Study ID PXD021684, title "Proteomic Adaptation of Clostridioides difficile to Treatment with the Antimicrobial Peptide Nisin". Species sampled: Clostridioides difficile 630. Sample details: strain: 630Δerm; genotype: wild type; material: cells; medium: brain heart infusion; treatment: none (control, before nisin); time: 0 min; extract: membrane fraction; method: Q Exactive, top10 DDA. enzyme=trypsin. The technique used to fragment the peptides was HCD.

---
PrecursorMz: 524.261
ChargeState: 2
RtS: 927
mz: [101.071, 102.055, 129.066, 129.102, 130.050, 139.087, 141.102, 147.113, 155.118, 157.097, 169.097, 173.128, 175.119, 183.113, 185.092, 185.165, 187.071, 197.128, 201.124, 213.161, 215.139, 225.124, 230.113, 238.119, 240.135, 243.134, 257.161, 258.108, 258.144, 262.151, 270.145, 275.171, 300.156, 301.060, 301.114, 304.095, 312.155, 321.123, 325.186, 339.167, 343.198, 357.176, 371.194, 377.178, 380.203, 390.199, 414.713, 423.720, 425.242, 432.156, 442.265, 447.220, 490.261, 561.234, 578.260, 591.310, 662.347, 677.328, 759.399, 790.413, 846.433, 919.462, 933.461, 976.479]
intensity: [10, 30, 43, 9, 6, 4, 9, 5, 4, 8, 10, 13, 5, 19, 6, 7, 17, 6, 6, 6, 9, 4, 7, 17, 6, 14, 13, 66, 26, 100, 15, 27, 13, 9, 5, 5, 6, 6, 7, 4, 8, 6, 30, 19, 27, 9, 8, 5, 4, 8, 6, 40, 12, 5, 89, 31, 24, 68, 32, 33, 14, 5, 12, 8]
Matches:
1) AGELVMGDQK | 99%
Calculated mass: 1046.5066 Da; Share of listed intensity explained: 57%; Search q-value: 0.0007; Protein: PTS system, glucose-specific IIBC component (ptsG-BC, Q183A0); Protein's organism: Clostridioides difficile
Fragment matches: 578.26 -> y5 | 677.33 -> y6 | 258.11 -> b3 | 129.07 -> b2 | 447.22 -> y4 | 790.41 -> y7 | 371.19 -> b4 | 102.06 -> Imm-E | 275.17 -> y2 | 258.14 -> y2-NH3 | 187.07 -> internal-GE | 243.13 -> internal-EL | 300.16 -> internal-GEL | 257.16 -> y2-H2O | 101.07 -> a2 | 129.10 -> y1-H2O | 390.20 -> y3 | 215.14 -> internal-EL-CO | 343.20 -> a4 | 976.48 -> y9 | 432.16 -> internal-MGDQ | 185.17 -> internal-LV-CO | 230.11 -> a3 | 213.16 -> internal-LV | 304.10 -> internal-MGD | 147.11 -> y1 | 301.11 -> internal-GDQ | 919.46 -> y8 | 561.23 -> y5-NH3 | 339.17 -> y6²⁺ | 225.12 -> internal-EL-H2O